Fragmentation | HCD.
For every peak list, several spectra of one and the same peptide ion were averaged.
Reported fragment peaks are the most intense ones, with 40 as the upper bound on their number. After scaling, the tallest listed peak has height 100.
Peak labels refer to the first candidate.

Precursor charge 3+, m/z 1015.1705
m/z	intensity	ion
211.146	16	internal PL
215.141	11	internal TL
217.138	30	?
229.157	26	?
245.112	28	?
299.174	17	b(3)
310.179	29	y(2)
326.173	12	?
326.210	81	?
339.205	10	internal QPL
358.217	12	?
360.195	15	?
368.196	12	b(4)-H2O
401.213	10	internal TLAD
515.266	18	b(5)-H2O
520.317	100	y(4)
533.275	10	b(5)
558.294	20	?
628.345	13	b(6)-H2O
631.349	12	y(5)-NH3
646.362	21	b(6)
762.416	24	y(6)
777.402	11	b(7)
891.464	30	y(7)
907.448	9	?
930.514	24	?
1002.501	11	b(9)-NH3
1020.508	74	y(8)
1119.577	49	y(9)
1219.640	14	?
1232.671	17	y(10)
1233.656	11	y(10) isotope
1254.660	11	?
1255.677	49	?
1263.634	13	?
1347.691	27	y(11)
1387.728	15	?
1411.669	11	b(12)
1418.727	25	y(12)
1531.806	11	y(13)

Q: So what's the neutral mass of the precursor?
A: 3042.490 Da, which is the difference m/z − 1.00728 multiplied by 3.

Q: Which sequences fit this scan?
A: {"AVQSFLMELDNYTLADLVEENQPLYK": "near certain"}

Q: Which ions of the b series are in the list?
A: b3, b5, b6, b7 and b12.